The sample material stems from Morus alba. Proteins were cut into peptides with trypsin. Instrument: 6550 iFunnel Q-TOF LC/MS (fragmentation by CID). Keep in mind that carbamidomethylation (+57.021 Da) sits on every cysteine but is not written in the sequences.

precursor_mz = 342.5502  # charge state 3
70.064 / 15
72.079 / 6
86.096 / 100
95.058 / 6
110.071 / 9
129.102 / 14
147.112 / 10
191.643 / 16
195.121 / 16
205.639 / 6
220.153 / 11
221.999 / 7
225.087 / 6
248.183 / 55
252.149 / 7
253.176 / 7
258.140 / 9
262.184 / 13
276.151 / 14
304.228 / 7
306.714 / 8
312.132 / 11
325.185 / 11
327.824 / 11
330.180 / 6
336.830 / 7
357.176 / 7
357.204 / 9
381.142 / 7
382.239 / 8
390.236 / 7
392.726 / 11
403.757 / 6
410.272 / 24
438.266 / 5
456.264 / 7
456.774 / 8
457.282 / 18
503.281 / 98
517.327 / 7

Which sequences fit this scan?
LKAPLGGLEK (very strong)

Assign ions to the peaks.
Imm-P 70.064
Imm-L/I 86.096
y1-18 129.102
y1 147.112
y3^2 195.121
b4^2 205.639
y5^2 252.149
b5-18^2 253.176
y2-18 258.140
b5^2 262.184
y2 276.151
internal PLGG 325.185
y7^2 357.204
y8^2 392.726
b4 410.272
internal PLGGL 438.266
y9^2 456.774
y5 503.281